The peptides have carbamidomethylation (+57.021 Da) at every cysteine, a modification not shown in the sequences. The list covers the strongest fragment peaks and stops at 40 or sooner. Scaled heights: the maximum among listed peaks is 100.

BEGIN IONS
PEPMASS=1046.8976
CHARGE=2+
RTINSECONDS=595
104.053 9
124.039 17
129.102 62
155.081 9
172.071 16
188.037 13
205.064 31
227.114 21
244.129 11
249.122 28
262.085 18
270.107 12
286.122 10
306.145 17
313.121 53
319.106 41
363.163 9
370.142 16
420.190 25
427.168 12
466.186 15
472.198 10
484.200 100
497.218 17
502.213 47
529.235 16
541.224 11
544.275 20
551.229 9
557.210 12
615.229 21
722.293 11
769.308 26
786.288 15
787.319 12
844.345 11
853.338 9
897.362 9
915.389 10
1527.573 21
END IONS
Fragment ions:
- y2, 313.121
- y3, 370.142
- y4, 427.168
- y6, 615.229
- y9, 786.288
- b4, 502.213
- b7, 787.319
- b8, 844.345
- b9, 915.389
- y2-CH4SO, 249.122
- y3-CH4SO, 306.145
- y4-CH4SO, 363.163
- y5-CH4SO, 420.190
- y9-CH4SO, 722.293
- y18-CH4SO, 1527.573
- b4-H2O, 484.200
- b7-H2O, 769.308
- b9-H2O, 897.362
- b11-H2O(2+), 551.229
- b19-H2O(2+), 853.338
- internal-PG, 155.081
- internal-GGG, 172.071
- internal-M[Oxidation]G, 205.064
- internal-KD, 244.129
- internal-M[Oxidation]GG, 262.085
- internal-DPG, 270.107
- internal-PGM, 286.122
- internal-GGGM[Oxidation], 319.106
- imm. M, 104.053
First choice: EEKDPGMGAM[Oxidation]GGMGGGMGGGM[Oxidation]F (low) or EEKDPGMGAMGGM[Oxidation]GGGMGGGM[Oxidation]F (low)
Too few site-determining ions to place the modification firmly.

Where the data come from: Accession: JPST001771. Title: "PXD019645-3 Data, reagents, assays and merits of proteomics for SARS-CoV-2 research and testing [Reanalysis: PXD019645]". Sample details: material: cells. The proteins had been digested by trypsin. Acquisition instrument: Orbitrap Fusion Lumos.